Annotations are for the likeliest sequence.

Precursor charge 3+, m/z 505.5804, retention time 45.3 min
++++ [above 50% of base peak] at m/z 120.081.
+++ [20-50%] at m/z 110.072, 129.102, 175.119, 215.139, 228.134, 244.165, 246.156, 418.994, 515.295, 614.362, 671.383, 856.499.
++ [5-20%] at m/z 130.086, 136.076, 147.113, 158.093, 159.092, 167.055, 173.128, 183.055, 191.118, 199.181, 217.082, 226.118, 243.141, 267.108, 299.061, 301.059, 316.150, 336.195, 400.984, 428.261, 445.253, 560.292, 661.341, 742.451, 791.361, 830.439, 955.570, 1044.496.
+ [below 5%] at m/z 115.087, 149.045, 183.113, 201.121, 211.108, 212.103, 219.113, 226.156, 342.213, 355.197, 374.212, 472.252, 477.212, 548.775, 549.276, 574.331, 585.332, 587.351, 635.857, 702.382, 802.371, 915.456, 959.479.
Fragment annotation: y1+ +R = 175.119 | y2+ +A = 246.156 | y5+ +ILD = 587.351 | y6+ +D = 702.382 | y7+ +Q = 830.439 | y8+ +E = 959.479 | y9++ +H = 548.775 | b2+ +FA = 219.113 | y1-NH3+ = 158.093 | a2+ = 191.118 | H immonium = 110.072 | F immonium = 120.081 | y9++ M+1 = 549.276
Possible peptides:
1. FAAEHEQDILDAR, 0.99
Modified residues: none
Chemical formula: C65H99N19O23
Mass error: +2.1 ppm
Intensity explained: 29%
Backbone bonds with an ion: 8 of 12
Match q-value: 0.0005
From protein: Sphingomyelin phosphodiesterase (DPMN_009325, A0A9D4RXY7)
Precursor neutral mass: 1513.719 Da
Order taken from the database: F1-A2, A3-E4, I9-D11
Looks chimeric with: LETDVVNKVSPVGR/3 at m/z 504.95, with y4+ = 428.261 | y5+ = 515.295 | y6+ = 614.362 | y8+ = 856.499 | y9+ = 955.570

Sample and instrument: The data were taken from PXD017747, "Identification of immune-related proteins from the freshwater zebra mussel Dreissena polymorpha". Species sampled: Dreissena polymorpha. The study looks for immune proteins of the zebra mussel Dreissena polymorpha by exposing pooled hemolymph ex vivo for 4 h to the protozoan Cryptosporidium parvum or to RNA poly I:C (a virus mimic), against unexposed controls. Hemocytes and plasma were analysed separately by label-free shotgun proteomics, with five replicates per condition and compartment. The digestion used trypsin. Run on Q Exactive HF.